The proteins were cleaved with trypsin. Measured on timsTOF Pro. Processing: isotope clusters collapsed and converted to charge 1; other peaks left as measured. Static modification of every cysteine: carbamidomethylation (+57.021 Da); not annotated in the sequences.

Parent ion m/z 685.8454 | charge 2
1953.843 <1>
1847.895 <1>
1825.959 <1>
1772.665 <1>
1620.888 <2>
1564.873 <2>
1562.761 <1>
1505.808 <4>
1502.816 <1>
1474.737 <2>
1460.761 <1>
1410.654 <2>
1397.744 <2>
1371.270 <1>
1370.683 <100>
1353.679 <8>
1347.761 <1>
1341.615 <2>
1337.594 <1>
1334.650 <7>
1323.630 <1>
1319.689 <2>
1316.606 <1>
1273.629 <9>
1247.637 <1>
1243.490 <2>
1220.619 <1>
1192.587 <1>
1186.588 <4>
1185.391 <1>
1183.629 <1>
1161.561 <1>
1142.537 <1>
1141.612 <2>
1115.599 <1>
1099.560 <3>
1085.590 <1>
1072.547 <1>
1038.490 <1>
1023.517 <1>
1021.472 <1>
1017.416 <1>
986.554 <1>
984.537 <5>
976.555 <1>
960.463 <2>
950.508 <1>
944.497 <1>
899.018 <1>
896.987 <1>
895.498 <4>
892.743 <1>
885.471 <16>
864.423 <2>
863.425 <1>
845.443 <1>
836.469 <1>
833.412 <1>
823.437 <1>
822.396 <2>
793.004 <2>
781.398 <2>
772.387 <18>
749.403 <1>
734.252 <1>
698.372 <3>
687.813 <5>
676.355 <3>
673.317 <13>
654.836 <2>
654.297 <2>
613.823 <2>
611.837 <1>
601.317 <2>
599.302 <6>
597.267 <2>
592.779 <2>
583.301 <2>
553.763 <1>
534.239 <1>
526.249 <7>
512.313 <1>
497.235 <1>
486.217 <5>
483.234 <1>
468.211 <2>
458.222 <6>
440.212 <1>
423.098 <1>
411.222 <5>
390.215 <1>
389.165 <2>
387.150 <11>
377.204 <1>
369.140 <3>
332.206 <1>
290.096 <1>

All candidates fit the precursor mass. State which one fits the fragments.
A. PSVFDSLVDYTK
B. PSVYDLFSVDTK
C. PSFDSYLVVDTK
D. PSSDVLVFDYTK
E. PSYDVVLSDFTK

Answer: D
In terms of matched b and y ions, the counts are 6 for A, 3 for B, 2 for C, 15 for D and 3 for E.

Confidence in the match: 99%
Peaks accounted for:
- 411.222: y3
- 526.249: y4
- 673.317: y5
- 772.387: y6
- 885.471: y7
- 984.537: y8
- 1099.560: y9
- 1186.588: y10
- 1273.629: y11
- 387.150: b4
- 486.217: b5
- 599.302: b6
- 698.372: b7
- 845.443: b8
- 960.463: b9
- 369.140: b4-H2O
- 468.211: b5-H2O
- 458.222: a5
- 1370.683: precursor
- 290.096: internal SSD
- 389.165: internal SSDV